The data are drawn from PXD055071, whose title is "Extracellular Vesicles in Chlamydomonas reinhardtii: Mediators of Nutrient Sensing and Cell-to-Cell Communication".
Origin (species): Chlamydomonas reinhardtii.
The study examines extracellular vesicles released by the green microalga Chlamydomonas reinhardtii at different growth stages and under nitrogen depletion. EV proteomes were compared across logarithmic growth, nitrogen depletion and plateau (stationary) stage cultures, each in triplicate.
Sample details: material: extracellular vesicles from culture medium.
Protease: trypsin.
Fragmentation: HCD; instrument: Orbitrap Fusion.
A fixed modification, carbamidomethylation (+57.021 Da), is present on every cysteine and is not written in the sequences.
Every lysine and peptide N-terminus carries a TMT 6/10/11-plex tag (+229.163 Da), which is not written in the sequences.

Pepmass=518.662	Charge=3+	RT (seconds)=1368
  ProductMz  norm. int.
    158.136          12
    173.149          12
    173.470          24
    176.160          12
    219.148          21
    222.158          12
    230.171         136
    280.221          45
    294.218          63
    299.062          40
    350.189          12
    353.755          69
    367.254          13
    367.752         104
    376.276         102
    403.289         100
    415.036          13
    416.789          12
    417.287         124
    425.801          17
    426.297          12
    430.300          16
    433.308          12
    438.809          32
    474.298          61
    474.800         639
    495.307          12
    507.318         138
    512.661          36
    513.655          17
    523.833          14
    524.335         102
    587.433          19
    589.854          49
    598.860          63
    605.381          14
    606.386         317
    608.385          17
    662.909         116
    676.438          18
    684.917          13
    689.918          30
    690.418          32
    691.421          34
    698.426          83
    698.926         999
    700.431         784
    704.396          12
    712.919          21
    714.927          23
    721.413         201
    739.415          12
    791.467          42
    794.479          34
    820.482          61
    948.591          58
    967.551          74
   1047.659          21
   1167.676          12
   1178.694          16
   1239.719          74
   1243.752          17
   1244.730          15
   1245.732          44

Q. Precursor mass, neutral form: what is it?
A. Neutral mass = 3 × (m/z − 1.00728) = 1552.964 Da.

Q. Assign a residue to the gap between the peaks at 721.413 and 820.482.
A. The residue matching the gap of 99.069 is valine (V), residue mass 99.068.

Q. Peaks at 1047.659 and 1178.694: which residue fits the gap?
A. The gap comes to 131.035. The residue that fits is methionine (M), residue mass 131.040.

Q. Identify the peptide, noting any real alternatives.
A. KFVDVMK
Conf.: 99%

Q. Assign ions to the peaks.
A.
376.276,y1
507.318,y2
606.386,y3
721.413,y4
820.482,y5
967.551,y6
587.433,b1
294.218,b1++
367.752,b2++
417.287,b3++
948.591,b4
474.800,b4++
1047.659,b5
524.335,b5++
1178.694,b6
589.854,b6++
512.661,parent-H2O+++
230.171,whole tag

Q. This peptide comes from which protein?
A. Fructose-bisphosphate aldolase 1, chloroplastic (ALDCHL, Q42690), residues 110 to 116.